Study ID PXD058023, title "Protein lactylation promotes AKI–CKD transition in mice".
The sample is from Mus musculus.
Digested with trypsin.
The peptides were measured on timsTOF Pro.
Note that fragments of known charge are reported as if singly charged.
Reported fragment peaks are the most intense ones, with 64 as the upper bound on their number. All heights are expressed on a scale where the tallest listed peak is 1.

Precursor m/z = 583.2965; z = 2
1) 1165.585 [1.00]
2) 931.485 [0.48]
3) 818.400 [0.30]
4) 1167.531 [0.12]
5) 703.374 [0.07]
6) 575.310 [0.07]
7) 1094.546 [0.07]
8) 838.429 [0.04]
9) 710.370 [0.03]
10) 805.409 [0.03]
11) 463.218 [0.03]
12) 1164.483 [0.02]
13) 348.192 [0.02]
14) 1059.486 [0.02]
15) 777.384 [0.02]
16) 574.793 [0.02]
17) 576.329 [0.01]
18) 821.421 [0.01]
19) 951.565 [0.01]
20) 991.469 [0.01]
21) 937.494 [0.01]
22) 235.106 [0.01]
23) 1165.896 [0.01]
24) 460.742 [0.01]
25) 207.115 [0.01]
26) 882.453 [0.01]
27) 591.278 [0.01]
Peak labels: {"a(2)": 207.115, "b(2)": 235.106, "b(3)": 348.192, "b(4)": 463.218, "y(4)": 575.310, "b(5)": 591.278, "y(5)": 703.374, "b(6)": 805.409, "y(6)": 818.400, "y(7)": 931.485, "b(8)": 991.469, "y(8)": 1094.546, "p": 1165.585}
Sequence: AYLDQK(+86.04)GER (90%)
Elemental formula: C50H80N14O18; Mass error: +0.8 ppm; Share of listed intensity explained: 85%; Taxon: Mus musculus; Measured neutral mass: 1164.578 Da